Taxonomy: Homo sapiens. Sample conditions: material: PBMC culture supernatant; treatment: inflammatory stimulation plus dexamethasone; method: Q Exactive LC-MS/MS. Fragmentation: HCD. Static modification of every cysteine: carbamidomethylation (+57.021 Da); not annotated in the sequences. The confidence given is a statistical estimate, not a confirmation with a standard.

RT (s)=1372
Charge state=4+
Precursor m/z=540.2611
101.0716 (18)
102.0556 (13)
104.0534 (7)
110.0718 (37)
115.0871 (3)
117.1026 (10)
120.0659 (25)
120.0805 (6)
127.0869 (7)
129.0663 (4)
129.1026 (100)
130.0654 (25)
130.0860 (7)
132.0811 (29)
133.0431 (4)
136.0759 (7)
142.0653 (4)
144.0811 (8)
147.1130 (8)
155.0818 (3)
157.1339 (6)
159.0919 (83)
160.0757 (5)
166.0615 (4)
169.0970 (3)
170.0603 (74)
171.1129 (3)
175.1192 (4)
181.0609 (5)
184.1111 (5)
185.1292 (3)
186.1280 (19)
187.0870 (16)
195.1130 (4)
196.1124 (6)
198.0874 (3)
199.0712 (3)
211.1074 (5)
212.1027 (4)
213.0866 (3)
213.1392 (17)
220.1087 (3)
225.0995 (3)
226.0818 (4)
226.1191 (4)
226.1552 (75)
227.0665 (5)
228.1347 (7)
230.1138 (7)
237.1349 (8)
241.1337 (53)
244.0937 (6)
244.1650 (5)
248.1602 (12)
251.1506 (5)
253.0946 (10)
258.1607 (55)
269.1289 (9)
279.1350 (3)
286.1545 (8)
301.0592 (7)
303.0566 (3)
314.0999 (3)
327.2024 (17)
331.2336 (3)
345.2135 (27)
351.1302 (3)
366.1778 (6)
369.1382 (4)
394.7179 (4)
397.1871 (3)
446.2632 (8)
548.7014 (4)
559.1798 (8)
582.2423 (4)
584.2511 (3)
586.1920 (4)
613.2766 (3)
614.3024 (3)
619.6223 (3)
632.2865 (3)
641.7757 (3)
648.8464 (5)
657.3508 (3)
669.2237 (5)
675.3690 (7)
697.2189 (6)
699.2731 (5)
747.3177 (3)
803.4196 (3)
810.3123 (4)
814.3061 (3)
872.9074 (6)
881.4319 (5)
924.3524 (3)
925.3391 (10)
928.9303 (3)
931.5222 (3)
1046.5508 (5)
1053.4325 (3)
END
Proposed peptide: WVQDSMDHLDKQTQTPKT
Certainty: 99%
PTMs: none
Molecular formula: C92H144N26O32S
Share of listed intensity explained: 32%
Taxon: Homo sapiens
Observed mass: 2157.015 Da
Order not fixed by the main ion series: W1-V2, D4-M6, H8-L9, T13-Q14
Fragment ions:
120.0659 y1
248.1602 y2
345.2135 y3
446.2632 y4
675.3690 y6
803.4196 y7
931.5222 y8
1046.5508 y9
648.8464 y11²⁺
872.9074 y15²⁺
286.1545 b2
747.3177 b6
102.0556 y1-H2O
327.2024 y3-H2O
657.3508 y6-H2O
397.1871 b3-NH3
258.1607 a2
366.1778 int. DHL
101.0716 immonium Q
104.0534 immonium M
110.0718 immonium H
159.0919 immonium W